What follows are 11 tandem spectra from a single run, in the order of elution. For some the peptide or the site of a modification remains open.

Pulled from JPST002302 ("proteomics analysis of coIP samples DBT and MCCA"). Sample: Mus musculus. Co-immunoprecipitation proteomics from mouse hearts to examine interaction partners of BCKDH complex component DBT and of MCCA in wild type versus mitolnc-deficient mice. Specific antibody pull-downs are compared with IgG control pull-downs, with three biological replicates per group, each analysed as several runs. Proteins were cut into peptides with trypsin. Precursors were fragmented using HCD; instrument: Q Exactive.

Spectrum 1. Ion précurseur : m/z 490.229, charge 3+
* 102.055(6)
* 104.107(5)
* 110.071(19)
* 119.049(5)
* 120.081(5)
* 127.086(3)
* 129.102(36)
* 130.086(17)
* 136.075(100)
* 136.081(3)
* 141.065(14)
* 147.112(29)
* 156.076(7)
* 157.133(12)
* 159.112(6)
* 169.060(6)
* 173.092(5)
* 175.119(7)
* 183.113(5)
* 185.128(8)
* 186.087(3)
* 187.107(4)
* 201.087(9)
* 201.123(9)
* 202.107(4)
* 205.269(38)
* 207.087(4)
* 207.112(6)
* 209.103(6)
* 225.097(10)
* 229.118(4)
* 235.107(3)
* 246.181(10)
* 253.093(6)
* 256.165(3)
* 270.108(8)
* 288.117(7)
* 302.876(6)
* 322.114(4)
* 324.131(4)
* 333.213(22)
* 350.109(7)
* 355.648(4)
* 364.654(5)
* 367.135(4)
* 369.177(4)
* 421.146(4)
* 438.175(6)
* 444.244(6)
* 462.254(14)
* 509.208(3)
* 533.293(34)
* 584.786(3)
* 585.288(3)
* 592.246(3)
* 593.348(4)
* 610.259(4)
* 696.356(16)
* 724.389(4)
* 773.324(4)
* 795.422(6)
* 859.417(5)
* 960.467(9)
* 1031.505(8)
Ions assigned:
  102.055 immonium E
  110.071 immonium H
  129.102 y_1-H2O
  130.086 y_1-NH3
  136.075 immonium Y
  147.112 y_1
  159.112 internal SV-CO
  169.060 b_2-NH3
  173.092 internal AT
  186.087 b_2
  187.107 internal SV
  201.087 internal AE
  207.112 internal YA-CO
  209.103 internal HA
  225.097 internal N[Deamidated]H-CO
  235.107 internal YA
  246.181 y_2
  253.093 internal N[Deamidated]H
  270.108 internal AES-H2O
  288.117 internal AES
  324.131 internal N[Deamidated]HA
  333.213 y_3
  367.135 internal NN[Deamidated]H
  421.146 b_4-NH3
  438.175 b_4
  444.244 y_4-H2O
  462.254 y_4
  509.208 b_5
  533.293 y_5
  584.786 y_10(2+)
  585.288 y_10(2+) 13C
  592.246 b_6-H2O
  610.259 b_6
  696.356 y_6
  773.324 b_7
  859.417 y_7
  960.467 y_8
  1031.505 y_9
Possible peptides:
* ANN[Deamidated]HATYYAESVK: highly likely, 85%
* AN[Deamidated]NHATYYAESVK: less likely, 10%
The fragments leave the site open.
Modifications: deamidation on N3
Share of listed intensity explained: 71%
Cleavages seen: 11 of 12
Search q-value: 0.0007
Protein match: Immunoglobulin heavy variable 6-6 (Ighv6-6, A0A075B5T3)
Position in protein: 74-86

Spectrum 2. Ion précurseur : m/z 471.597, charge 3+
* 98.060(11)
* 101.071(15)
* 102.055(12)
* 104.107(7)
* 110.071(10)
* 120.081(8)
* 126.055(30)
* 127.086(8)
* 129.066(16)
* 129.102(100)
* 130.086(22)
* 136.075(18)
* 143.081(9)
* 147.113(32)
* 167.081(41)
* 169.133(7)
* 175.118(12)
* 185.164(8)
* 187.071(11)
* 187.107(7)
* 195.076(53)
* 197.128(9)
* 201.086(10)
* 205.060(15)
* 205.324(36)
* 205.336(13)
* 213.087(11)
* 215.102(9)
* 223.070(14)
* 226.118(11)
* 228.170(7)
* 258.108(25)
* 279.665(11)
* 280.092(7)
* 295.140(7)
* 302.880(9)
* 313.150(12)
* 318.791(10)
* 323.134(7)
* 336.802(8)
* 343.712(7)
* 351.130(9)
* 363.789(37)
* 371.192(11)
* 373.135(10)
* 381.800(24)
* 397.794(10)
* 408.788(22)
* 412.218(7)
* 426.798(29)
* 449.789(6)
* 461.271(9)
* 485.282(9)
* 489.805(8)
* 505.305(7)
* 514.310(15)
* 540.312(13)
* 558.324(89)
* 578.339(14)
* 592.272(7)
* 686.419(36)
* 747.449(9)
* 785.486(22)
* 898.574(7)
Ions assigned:
  101.071 immonium Q
  102.055 immonium E
  129.102 y_1-H2O
  130.086 y_1-NH3
  143.081 a_1
  147.113 y_1
  226.118 internal PGA
  228.170 y_2-H2O
  258.108 b_2
  279.665 y_6(2+)
  313.150 internal PGAS
  343.712 y_7(2+)
  371.192 internal GAEL
  412.218 internal PGASV
  449.789 y_9(2+)
  461.271 y_5
  505.305 y_10-H2O(2+)
  514.310 y_10(2+)
  540.312 y_6-H2O
  558.324 y_6
  578.339 y_12(2+)
  686.419 y_7
  785.486 y_8
  898.574 y_9
Possible peptides:
* [Acetyl]-QSGAELVKPGASVK: more likely than not, 80%
* none of these: less likely, 20%

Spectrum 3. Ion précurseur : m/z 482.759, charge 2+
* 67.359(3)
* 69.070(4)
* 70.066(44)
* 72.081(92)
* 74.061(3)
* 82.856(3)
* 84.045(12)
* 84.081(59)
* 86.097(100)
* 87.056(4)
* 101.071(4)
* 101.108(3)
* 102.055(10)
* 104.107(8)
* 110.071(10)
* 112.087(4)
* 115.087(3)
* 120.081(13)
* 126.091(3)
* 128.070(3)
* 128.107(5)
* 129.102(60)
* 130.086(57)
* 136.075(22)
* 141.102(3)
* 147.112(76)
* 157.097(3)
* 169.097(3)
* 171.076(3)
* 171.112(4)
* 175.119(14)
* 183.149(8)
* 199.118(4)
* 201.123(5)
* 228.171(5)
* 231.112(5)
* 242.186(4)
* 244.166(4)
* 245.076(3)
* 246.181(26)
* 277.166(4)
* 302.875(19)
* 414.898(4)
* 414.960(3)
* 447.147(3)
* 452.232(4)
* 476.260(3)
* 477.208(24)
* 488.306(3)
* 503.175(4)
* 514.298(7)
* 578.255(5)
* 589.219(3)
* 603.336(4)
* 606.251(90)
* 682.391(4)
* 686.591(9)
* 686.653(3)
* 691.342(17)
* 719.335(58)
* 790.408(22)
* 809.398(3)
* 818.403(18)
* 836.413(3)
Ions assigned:
  72.081 immonium V
  84.045 immonium E-H2O
  84.081 immonium K-NH3
  86.097 immonium L/I
  101.108 immonium K
  102.055 immonium E
  112.087 immonium R-NH3
  129.102 y_1-H2O
  130.086 y_1-NH3
  136.075 immonium Y
  147.112 y_1
  199.118 b_1
  228.171 y_2-H2O
  245.076 internal DE
  246.181 y_2
  477.208 b_3
  488.306 y_4
  578.255 a_4
  589.219 b_4-NH3
  603.336 y_5
  606.251 b_4
  691.342 a_5
  719.335 b_5
  790.408 a_6
  818.403 b_6
Possible peptides:
* [Acetyl]-RYDEIVK: more likely than not, 80%
* none of these: less likely, 20%

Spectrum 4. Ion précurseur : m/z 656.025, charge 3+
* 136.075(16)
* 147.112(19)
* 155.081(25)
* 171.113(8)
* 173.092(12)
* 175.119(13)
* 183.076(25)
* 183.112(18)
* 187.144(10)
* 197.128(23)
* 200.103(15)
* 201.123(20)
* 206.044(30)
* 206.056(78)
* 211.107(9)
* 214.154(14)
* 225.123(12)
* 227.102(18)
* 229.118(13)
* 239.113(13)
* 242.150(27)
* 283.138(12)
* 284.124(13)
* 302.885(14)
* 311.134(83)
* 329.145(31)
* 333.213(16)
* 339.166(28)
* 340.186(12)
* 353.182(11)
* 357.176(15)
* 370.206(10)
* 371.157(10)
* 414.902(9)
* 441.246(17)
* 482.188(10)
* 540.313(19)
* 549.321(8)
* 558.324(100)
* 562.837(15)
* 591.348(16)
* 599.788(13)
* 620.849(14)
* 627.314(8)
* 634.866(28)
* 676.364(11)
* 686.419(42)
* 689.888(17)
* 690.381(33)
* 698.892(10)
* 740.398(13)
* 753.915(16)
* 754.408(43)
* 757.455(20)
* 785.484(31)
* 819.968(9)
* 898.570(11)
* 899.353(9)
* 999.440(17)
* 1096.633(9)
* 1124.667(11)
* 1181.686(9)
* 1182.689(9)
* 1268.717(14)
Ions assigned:
  147.112 y_1
  201.123 a_2
  211.107 b_2-H2O
  229.118 b_2
  284.124 internal GPE
  333.213 y_3
  339.166 b_3-H2O
  340.186 internal PEL
  357.176 b_3
  370.206 internal QLQ
  371.157 internal SGPE
  540.313 y_6-H2O
  558.324 y_6
  620.849 y_13(2+)
  676.364 y_14-NH3(2+)
  686.419 y_7
  740.398 y_15-NH3(2+)
  757.455 y_8
  1096.633 y_11
Possible peptides:
* EVQLQQSGPELAKPGASVK: more likely than not, 75%
* none of these: less likely, 25%

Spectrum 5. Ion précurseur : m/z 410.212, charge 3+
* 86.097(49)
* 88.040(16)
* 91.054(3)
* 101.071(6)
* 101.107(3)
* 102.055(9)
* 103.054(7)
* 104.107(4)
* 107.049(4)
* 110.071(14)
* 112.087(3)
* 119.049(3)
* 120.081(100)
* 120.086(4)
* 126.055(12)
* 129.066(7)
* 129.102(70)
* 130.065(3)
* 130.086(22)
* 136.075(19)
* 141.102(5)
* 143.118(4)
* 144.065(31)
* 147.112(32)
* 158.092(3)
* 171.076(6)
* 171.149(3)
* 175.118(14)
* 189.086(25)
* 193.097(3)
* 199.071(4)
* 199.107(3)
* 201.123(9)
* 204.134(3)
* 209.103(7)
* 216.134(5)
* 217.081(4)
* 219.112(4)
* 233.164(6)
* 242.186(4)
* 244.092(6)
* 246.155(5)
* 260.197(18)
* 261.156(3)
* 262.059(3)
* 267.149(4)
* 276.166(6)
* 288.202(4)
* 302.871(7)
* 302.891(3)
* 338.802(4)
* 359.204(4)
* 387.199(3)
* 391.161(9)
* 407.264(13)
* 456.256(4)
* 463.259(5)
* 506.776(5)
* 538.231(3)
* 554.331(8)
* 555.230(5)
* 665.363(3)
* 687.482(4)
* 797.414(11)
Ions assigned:
  86.097 immonium L/I
  88.040 a_1
  101.071 immonium Q
  101.107 immonium K
  120.081 immonium F
  129.102 y_1-H2O
  130.086 y_1-NH3
  147.112 y_1
  189.086 a_2
  199.071 b_2-H2O
  204.134 y_3(2+)
  216.134 internal SK
  217.081 b_2
  233.164 internal FL-CO
  242.186 y_2-H2O
  244.092 internal N[Deamidated]Q
  260.197 y_2
  261.156 internal FL
  391.161 internal N[Deamidated]QF
  407.264 y_3
  463.259 y_7(2+)
  506.776 y_8(2+)
  538.231 internal N[Deamidated]QFF
  554.331 y_4
  665.363 y_5-NH3
  797.414 y_6
Possible peptides:
* DTSKN[Deamidated]QFFLK: about even, 60%
* DTSKNQ[Deamidated]FFLK: about even, 40%
The fragments leave the site open.

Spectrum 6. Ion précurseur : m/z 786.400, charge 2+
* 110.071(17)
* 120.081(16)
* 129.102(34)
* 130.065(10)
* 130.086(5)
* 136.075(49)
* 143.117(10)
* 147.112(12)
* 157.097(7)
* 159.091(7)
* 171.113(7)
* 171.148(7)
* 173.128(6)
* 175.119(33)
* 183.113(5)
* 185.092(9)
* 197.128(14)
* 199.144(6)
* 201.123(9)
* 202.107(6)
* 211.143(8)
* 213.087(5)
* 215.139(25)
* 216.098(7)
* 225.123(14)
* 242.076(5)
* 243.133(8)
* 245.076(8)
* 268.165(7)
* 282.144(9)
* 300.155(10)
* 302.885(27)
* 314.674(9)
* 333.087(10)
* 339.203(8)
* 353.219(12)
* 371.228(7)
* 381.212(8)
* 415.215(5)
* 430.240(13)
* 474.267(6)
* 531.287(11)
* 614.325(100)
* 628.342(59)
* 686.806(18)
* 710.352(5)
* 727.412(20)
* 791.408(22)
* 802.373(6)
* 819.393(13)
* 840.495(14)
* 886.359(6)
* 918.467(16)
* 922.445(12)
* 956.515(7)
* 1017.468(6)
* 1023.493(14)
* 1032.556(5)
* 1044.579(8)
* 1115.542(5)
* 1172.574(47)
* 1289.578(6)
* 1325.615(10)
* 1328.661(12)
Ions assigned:
  175.119 y_1
  215.139 a_2
  225.123 b_2-H2O
  243.133 b_2
  282.144 b_3-H2O
  300.155 b_3
  333.087 internal GC[Carbamidomethyl]D
  381.212 b_4-H2O
  430.240 y_4
  614.325 y_6
  727.412 y_7
  840.495 y_8
  1115.542 y_10
  1172.574 y_11
  1328.661 y_13
Possible peptides:
* EIGVGC[Carbamidomethyl]DLLPSPTGR via the M+1 peak: almost certain, 99%
Modifications: carbamidomethylation on C6
Share of listed intensity explained: 36%
Cleavages seen: 9 of 14
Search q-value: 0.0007
Protein match: Myocardial zonula adherens protein (Myzap, Q3UIJ9)
Position in protein: 425-439

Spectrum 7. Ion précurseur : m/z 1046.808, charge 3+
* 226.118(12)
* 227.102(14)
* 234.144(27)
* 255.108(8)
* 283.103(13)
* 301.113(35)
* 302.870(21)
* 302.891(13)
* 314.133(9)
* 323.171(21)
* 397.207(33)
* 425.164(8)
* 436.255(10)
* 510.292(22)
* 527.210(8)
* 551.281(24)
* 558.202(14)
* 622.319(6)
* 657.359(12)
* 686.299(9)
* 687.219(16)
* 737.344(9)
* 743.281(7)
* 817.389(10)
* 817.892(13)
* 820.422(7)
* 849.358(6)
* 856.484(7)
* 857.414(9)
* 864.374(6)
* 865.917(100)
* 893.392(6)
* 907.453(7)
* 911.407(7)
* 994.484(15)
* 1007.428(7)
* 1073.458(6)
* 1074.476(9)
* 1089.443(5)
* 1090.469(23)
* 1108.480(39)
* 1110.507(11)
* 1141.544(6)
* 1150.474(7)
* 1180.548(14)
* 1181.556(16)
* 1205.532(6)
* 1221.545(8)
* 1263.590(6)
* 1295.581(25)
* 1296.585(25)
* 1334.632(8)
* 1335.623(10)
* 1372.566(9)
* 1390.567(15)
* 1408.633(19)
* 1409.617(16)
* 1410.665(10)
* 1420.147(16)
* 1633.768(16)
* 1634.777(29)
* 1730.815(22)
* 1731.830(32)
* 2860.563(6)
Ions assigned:
  1263.590 y_26(2+)
Possible peptides:
* Q[Deamidated]GSGSGHSPSRGRHGSGLGHSSSHGQHGSGSGR via the M+1 peak: less likely, 30%
* QGSGSGHSPSRGRHGSGLGHSSSHGQHGSGSGR via the M+2 peak: less likely, 25%
* none of these: about even, 45%
Deamidation and a 13C precursor both add about 1 Da.

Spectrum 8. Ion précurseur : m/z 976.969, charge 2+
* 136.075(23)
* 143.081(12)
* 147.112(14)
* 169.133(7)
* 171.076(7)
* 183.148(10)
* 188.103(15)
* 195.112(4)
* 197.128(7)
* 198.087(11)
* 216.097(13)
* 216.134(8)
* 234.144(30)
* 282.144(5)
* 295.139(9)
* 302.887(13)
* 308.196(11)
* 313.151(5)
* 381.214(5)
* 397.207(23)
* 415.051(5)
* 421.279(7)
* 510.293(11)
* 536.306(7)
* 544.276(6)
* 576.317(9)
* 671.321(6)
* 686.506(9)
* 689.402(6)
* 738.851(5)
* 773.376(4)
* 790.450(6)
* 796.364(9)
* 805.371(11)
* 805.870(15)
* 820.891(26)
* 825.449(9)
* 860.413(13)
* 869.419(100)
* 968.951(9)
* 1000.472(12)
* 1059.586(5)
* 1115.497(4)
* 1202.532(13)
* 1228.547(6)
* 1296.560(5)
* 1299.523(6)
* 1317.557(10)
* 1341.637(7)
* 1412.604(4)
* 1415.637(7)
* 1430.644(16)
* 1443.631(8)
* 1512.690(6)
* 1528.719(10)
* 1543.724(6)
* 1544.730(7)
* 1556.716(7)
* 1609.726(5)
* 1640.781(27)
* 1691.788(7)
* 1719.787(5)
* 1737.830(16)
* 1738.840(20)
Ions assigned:
  136.075 immonium Y
  147.112 y_1
  188.103 a_2
  195.112 internal PP
  198.087 b_2-H2O
  216.097 b_2
  216.134 y_2-H2O
  234.144 y_2
  295.139 b_3-H2O
  308.196 internal PPI
  313.151 b_3
  397.207 y_3
  421.279 internal PPIL
  510.293 y_4
  536.306 internal PPILD
  820.891 y_14(2+)
  860.413 y_15-H2O(2+)
  869.419 y_15(2+)
  1115.497 y_9
  1202.532 y_10
  1296.560 b_12
  1317.557 y_11
  1415.637 a_13
  1430.644 y_12
  1443.631 b_13
  1528.719 a_14
  1543.724 y_13
  1544.730 y_13 13C
  1556.716 b_14
  1640.781 y_14
  1691.788 a_15
  1719.787 b_15
  1737.830 y_15
  1738.840 y_15 13C
Possible peptides:
* NTPPILDSDGTYFLYSK + a sodium ion in place of a proton (+21.982 Da) (site open): highly likely, 90%

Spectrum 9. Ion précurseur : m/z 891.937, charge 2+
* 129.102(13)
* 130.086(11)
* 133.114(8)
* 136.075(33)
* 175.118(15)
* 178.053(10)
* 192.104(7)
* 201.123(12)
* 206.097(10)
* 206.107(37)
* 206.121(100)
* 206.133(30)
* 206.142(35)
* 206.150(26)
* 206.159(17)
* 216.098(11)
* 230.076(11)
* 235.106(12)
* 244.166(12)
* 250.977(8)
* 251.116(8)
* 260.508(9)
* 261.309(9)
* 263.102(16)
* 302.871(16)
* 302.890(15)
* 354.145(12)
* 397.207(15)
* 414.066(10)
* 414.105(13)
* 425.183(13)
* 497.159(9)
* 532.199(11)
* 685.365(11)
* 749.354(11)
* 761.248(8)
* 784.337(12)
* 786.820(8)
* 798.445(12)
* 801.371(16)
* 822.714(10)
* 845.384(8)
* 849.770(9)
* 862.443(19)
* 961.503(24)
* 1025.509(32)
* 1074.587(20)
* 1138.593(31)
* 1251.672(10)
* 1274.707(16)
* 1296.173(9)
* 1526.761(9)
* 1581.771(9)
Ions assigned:
  136.075 immonium Y
  175.118 y_1
  230.076 b_2
  532.199 b_5
  685.365 y_6-CH4SO
  749.354 y_6
  798.445 y_7-CH4SO
  862.443 y_7
  961.503 y_8-CH4SO
  1025.509 y_8
  1074.587 y_9-CH4SO
  1138.593 y_9
  1251.672 y_10
  1274.707 y_11-CH4SO
Possible peptides:
* DNSQSILYLQM[Oxidation]N[Deamidated]ALR: about even, 50%
* DNSQSILYLQ[Deamidated]M[Oxidation]NALR: about even, 45%
The fragments leave the site open.

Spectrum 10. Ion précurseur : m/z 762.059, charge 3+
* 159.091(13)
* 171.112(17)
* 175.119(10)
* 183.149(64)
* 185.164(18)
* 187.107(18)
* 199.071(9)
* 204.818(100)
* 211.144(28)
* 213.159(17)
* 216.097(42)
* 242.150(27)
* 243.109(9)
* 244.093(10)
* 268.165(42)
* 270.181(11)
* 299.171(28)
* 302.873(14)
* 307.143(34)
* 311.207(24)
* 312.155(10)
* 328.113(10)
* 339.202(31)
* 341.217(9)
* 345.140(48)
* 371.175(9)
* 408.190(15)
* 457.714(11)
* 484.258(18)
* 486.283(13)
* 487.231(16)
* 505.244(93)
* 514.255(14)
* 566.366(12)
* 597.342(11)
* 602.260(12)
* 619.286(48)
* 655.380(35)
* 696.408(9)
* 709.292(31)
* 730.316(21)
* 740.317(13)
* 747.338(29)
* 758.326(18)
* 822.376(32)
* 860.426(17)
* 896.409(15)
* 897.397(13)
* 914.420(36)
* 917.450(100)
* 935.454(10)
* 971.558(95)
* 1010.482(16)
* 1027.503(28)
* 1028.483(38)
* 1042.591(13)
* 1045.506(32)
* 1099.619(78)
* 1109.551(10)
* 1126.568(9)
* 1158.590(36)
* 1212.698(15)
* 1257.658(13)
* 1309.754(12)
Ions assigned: none made
Possible peptides: no reliable match

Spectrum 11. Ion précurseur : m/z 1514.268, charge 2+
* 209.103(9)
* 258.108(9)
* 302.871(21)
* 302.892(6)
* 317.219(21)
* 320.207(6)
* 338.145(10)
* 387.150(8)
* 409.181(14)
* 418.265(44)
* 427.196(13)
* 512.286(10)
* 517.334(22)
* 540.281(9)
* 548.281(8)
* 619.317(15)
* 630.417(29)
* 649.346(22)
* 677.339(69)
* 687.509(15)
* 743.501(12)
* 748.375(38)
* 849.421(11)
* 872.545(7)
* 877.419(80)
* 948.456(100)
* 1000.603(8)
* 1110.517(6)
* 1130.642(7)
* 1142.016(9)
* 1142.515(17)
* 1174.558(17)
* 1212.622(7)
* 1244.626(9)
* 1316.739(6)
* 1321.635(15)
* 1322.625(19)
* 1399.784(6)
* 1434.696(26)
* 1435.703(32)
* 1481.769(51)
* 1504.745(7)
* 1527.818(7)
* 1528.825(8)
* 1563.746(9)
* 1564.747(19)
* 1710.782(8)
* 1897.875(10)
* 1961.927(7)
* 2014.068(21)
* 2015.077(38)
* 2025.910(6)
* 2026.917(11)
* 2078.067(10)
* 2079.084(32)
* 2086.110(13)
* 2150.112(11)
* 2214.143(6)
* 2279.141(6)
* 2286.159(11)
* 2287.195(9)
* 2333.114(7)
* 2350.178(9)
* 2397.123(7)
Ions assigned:
  209.103 internal HA
  258.108 internal EQ
  317.219 y_3
  338.145 internal HAE
  387.150 internal EQE
  409.181 internal HAEA
  418.265 y_4
  427.196 b_4-H2O
  517.334 y_5
  540.281 b_5-H2O
  548.281 internal PIHAE
  619.317 internal PIHAEA
  630.417 y_6
  677.339 b_6-H2O
  743.501 y_7
  748.375 b_7-H2O
  872.545 y_8
  877.419 b_8-H2O
  948.456 b_9-H2O
  1000.603 y_9
  1174.558 b_11-H2O
  1434.696 b_13-H2O
  1435.703 b_13-H2O 13C
  1563.746 b_14-H2O
Possible peptides:
* Q[Deamidated]FAPIHAEAPEFIEMSVEQEILVTGIK: more likely than not, 70%
* none of these: less likely, 30%